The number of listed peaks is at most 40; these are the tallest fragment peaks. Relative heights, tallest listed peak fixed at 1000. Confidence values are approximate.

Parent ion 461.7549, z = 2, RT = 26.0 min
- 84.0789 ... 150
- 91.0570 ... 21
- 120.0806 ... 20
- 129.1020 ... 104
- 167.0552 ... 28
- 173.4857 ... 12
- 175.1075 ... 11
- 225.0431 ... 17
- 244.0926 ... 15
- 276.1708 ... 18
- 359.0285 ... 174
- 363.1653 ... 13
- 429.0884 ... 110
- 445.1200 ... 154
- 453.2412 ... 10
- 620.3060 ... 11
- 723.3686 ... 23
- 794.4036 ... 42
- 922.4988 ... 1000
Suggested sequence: KAGDFKTGV, probability 90%
Intensity explained: 57%; Bond coverage: 3 of 8; Organism: Homo sapiens; Residues whose order the peaks leave open: G3-T7, G8-V9
Marked peaks: 922.4988 = precursor, 794.4036 = y_8, 723.3686 = y_7, 120.0806 = immonium F, 175.1075 = y_2, 453.2412 = precursor-17^2

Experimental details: Source organism: Homo sapiens. Recorded for this sample: run type: fraction series; strain: SK-N-MC expressing HLA-A*02:01; material: cells; health: Ewing sarcoma; treatment: untreated; extract: HLA class I peptides (bb7.2 immunoprecipitation); fraction: 1. No protease was added before measurement. Instrument | Orbitrap Fusion.